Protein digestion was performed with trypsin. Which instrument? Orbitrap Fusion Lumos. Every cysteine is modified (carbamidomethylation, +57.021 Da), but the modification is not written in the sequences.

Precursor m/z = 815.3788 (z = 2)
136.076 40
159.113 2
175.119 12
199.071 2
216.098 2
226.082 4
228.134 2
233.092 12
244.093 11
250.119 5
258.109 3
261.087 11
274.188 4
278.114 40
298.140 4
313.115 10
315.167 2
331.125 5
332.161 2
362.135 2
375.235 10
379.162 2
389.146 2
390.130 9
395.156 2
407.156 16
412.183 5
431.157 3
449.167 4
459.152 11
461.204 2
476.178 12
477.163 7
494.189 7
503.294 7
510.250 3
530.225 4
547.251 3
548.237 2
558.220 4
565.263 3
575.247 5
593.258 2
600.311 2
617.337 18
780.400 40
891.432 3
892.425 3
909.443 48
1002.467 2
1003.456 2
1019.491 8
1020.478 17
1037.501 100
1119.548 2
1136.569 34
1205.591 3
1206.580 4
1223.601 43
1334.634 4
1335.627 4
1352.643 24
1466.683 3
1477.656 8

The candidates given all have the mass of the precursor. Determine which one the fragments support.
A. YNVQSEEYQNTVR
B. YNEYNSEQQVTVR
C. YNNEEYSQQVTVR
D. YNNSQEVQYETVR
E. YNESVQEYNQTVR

YNESVQEYNQTVR, option E.

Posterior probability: 99%
Ion assignments:
y8: 1037.501
y7: 909.443
y10: 1223.601
Y immonium: 136.076
y6: 780.400
b2: 278.114
y9: 1136.569
y11: 1352.643
y5: 617.337
y8-NH3: 1020.478
b3: 407.156
b4-H2O: 476.178
y1: 175.119
b2-NH3: 261.087
internal-NE: 244.093
y3: 375.235
internal-NES-H2O: 313.115
b3-NH3: 390.130
y8-H2O: 1019.491
y4: 503.294
b4: 494.189
b4-NH3: 477.163
a2: 250.119
internal-NES: 331.125
b5-H2O: 575.247
y2: 274.188
y10-NH3: 1206.580
internal-NE-H2O: 226.082
y11-NH3: 1335.627
y11-H2O: 1334.634
y7-H2O: 891.432
y8-H2O^2+: 510.250
y10-H2O: 1205.591
internal-QE: 258.109
y7-NH3: 892.425
y12: 1466.683
a5: 565.263
b5: 593.258
internal-VQ: 228.134
y5-NH3: 600.311
b3-H2O: 389.146
y9-NH3: 1119.548
a3: 379.162
internal-SVQ: 315.167
internal-NE-CO: 216.098